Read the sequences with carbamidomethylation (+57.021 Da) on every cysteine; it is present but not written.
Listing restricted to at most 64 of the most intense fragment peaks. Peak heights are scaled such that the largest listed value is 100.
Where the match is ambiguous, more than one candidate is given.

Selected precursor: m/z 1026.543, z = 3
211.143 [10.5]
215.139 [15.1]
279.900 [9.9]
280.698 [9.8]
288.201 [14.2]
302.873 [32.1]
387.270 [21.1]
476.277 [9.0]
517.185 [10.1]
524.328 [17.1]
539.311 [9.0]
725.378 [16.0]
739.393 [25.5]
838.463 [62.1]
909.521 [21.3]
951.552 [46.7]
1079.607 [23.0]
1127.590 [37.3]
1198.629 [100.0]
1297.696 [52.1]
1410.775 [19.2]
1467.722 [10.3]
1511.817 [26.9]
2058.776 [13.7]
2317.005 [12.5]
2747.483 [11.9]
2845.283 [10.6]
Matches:
* IPLSQAEVIQEGSDVTLVAW(diox)GTQVHVIR	fairly confident
PTMs: dioxidation on W20
Elemental formula: C136H221N37O44
Monoisotopic mass: 3076.6193 Da
Bonds covered: 16 of 27
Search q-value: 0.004
Source protein: 2-oxoisovalerate dehydrogenase subunit beta, mitochondrial (Bckdhb, Q6P3A8)
Precursor neutral mass: 3076.607 Da
Order taken from the database: I1-P2, L3-Q5, A6-E7, E11-D14, G21-V24, I27-R28
Fragment annotation: {"y2": 288.201, "y3": 387.270, "y4": 524.328, "y8": 909.521, "y9": 1127.590, "y10": 1198.629, "y11": 1297.696, "y12": 1410.775, "y13": 1511.817, "b2": 211.143, "b5": 539.311, "b7": 739.393, "b8": 838.463, "b9": 951.552, "b10": 1079.607, "b14": 1467.722, "int. TL": 215.139}

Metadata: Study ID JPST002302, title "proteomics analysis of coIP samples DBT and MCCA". The sample was taken from Mus musculus. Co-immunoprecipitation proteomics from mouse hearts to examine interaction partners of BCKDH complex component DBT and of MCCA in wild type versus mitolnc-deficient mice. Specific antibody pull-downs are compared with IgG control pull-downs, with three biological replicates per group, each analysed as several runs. Experimental condition: genotype: wild type; treatment: anti-DBT antibody pull-down. Enzymatic digestion was performed using trypsin. Fragment spectra were generated by HCD and measured on Q Exactive.